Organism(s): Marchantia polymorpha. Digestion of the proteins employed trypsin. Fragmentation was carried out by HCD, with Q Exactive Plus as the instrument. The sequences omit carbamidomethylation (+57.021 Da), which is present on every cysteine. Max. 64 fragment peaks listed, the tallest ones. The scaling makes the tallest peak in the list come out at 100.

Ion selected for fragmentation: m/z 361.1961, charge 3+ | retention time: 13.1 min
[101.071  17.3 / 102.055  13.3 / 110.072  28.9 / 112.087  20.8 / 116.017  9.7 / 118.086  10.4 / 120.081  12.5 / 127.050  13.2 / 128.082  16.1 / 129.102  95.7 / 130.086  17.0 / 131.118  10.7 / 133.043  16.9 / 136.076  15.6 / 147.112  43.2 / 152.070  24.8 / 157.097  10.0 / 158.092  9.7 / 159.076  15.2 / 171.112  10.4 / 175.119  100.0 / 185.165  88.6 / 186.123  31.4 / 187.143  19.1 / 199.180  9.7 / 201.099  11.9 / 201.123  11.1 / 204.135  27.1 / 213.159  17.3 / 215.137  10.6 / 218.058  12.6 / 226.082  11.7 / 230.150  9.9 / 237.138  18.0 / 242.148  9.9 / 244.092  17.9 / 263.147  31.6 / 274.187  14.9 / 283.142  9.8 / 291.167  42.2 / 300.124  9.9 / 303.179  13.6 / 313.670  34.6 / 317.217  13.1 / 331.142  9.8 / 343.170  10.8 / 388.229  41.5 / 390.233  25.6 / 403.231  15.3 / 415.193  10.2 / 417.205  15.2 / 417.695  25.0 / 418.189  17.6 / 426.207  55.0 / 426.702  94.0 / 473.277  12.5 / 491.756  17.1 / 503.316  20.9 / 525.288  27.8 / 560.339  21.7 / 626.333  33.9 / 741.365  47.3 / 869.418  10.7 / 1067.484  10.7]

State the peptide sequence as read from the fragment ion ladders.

The neutral mass is 1080.566 Da for the 3+ precursor at m/z 361.1961.

We read the y series from the C-terminus, starting from water plus a proton (19.018):
y1 175.119: +156.101 = R
y2 274.187: +99.068 = V
y3 388.229: +114.042 = N
y4 525.288: +137.059 = H
y5 626.333: +101.045 = T
y6 741.365: +115.032 = D
y7 869.418: +128.053 = Q
Last y ion to MH+: 212.16 = possibly L/I + V (order not shown)

These steps get as far as [gap 212.16]QDTHNVR, leaving the gaps open.

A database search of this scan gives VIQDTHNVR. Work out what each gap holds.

212.16: VI, 212.152 by calculation
The whole peptide comes to 1080.568 Da, against 1080.566 measured.

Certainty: very high
Fragment matches:
ion	m/z
y1 +R	175.12
y2 +V	274.19
y3 +N	388.23
y4 +H	525.29
y4^2+	263.15
y5 +T	626.33
y5^2+	313.67
y6 +D	741.37
y7 +Q	869.42
y8^2+ +I	491.76
b2 +VI	213.16
y1-NH3	158.09
y7-H2O^2+	426.21
y7-NH3^2+	426.70
a2	185.17
int. IQ	242.15
int. QD	244.09
Imm-Q	101.07
Imm-H	110.07
Imm-R-NH3	112.09